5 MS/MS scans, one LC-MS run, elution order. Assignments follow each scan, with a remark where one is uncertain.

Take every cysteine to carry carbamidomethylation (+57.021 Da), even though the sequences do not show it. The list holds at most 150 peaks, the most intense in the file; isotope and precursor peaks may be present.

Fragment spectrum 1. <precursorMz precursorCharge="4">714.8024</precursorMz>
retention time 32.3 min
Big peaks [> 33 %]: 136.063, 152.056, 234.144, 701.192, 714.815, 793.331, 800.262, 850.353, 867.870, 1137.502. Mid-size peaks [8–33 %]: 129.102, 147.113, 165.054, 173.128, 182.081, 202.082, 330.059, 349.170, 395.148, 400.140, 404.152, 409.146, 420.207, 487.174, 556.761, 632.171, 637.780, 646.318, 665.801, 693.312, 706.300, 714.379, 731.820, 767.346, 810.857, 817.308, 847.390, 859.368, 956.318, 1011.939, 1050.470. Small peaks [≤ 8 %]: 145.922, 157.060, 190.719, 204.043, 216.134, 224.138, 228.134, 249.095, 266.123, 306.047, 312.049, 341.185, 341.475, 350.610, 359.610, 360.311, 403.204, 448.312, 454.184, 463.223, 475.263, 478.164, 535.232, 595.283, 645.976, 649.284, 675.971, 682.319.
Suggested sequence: QHS[Phospho]SESVSSINSATSHSSIGSGNDADSK
Confidence in the match: low
Not ruled out: QHSS[Phospho]ESVSSINSATSHSSIGSGNDADSK [very low]; QHSSES[Phospho]VSSINSATSHSSIGSGNDADSK [very low]; QHSSESVS[Phospho]SINSATSHSSIGSGNDADSK [very low]
What each peak is, assuming the first: 129.102 = y1-18, 147.113 = y1, 202.082 = int NS, 216.134 = y2-18, 228.134 = int IN, 234.144 = y2, 249.095 = b2-17, 266.123 = b2, 349.170 = y3, 359.610 = b6-18^2, 409.146 = b7-18^2, 420.207 = y4, 535.232 = y5, 632.171 = b5-17, 637.780 = y13^2, 649.284 = y6, 706.300 = y7, 731.820 = y15^2, 767.346 = y16^2, 793.331 = y8, 810.857 = y17^2, 850.353 = y9, 859.368 = y18-17^2, 867.870 = y18^2, 1050.470 = y11, 1137.502 = y12

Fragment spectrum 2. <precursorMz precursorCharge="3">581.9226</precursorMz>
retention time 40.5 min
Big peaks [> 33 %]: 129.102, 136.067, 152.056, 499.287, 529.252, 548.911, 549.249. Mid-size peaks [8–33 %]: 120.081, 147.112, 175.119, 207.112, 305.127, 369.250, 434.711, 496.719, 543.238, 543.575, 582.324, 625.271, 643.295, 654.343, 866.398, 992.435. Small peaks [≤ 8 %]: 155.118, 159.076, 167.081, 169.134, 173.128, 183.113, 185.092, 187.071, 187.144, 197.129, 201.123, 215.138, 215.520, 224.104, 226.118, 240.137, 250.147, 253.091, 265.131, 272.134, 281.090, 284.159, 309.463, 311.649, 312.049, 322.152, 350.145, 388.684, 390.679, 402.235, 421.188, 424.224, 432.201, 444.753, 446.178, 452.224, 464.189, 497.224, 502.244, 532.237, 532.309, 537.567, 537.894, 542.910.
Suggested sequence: S[Phospho]LTLDAAPDHNPPCR
Confidence in the match: low
Not ruled out: SLT[Phospho]LDAAPDHNPPCR [low]
What each peak is, assuming the first: 175.119 = y1, 183.113 = b2-98, 253.091 = a2, 265.131 = y4^2, 281.090 = b2, 284.159 = b3-98, 322.152 = y5^2, 350.145 = int PDH, 390.679 = y6^2, 432.201 = y3, 464.189 = int PDHN, 496.719 = y8^2, 497.224 = y8^2+i, 502.244 = b10-98^2, 529.252 = y4, 532.237 = y9^2, 625.271 = y11^2, 643.295 = y5, 654.343 = b7-98, 992.435 = y8

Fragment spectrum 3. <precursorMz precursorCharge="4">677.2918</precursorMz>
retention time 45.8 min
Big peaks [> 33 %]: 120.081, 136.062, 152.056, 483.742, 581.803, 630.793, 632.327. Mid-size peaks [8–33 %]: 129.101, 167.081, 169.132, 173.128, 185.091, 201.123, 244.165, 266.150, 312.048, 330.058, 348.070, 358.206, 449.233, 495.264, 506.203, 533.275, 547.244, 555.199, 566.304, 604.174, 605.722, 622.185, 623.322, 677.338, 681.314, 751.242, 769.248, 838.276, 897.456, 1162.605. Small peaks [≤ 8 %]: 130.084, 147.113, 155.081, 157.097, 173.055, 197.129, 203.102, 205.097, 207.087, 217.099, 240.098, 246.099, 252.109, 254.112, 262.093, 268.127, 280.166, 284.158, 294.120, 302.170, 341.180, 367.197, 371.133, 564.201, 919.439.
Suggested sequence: HS[Phospho]SETFSSTTTVTPVS[Phospho]PSFAHNPK
Confidence in the match: moderate
Not ruled out: HSS[Phospho]ETFSSTTTVTPVS[Phospho]PSFAHNPK [very low]
What each peak is, assuming the first: 120.081 = F immonium, 129.101 = y1-18, 130.084 = y1-17, 147.113 = y1, 157.097 = int PS-28, 167.081 = int PS-18, 169.132 = int PV-28, 173.128 = int TV-28, 185.091 = int PS, 197.129 = int PV, 201.123 = int TV, 203.102 = int TT, 207.087 = b2-98, 244.165 = y2, 252.109 = int HN, 284.158 = int TTV-18, 294.120 = b3-98, 302.170 = int TTV, 341.180 = y3-17, 358.206 = y3, 449.233 = y8^2, 483.742 = y9-98^2, 495.264 = y4, 533.275 = y10-98^2, 564.201 = b10-18^2, 566.304 = y5, 581.803 = y11-98^2, 604.174 = b5-18, 622.185 = b5, 630.793 = y11^2, 632.327 = y12-98^2, 681.314 = y12^2, 751.242 = b6-18, 769.248 = b6, 838.276 = b7-18, 897.456 = y8, 1162.605 = y11-98

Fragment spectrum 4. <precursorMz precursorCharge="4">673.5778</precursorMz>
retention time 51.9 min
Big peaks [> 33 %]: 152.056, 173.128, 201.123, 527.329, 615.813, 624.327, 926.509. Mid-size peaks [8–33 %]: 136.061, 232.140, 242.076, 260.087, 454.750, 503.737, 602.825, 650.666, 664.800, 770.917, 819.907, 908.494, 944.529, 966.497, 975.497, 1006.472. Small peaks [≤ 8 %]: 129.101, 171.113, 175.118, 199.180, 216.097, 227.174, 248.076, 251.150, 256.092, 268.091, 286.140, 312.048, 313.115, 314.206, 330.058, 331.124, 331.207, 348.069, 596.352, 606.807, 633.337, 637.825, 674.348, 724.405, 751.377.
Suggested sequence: SLLGDSAPTLHLNKGT[Phospho]PSQS[Phospho]PVVGR
Confidence in the match: high
Not ruled out: none close
Modified residues: phosphorylation on T16 and phosphorylation on S20
Elemental formula: C109H185N33O42P2
Theoretical neutral mass: 2690.2830 Da
Mass error: -0.3 ppm
Explained intensity: 48%
What each peak is: 171.113 = int LG, 173.128 = a2, 175.118 = y1, 199.180 = int LL-28, 201.123 = b2, 216.097 = int SQ, 227.174 = int LL, 232.140 = y2, 242.076 = int GDS-18, 251.150 = int LH, 260.087 = int GDS, 286.140 = int LGD, 314.206 = b3, 331.124 = int GDSA, 331.207 = y3, 454.750 = y9-98^2, 503.737 = y9^2, 527.329 = y5, 596.352 = y6-98, 724.405 = b14^2, 751.377 = y14-98^2, 819.907 = y15-98^2, 908.494 = y9-98, 975.497 = y18-98^2, 1006.472 = y9

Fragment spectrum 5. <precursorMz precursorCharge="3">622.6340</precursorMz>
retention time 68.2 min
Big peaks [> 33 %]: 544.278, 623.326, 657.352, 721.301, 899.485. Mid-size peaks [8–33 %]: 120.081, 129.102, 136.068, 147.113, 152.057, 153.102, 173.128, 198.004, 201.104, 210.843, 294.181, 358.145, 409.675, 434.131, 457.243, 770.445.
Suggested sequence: LRSGSAS[Phospho]PMELLSYFK
Confidence in the match: very low
Not ruled out: LRSGS[Phospho]ASPMELLSYFK [very low]; LRS[Phospho]GSASPMELLSYFK [very low]
What each peak is, assuming the first: 120.081 = F immonium, 129.102 = y1-18, 147.113 = y1, 294.181 = y2, 358.145 = int PME, 409.675 = b8-18^2, 457.243 = y3, 544.278 = y4, 657.352 = y5, 721.301 = b7-18, 770.445 = y6, 899.485 = y7

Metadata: The sample under study is from Homo sapiens. Sample details: material: cancer cell line. Digestion was done with trypsin. Acquired on Q Exactive Plus.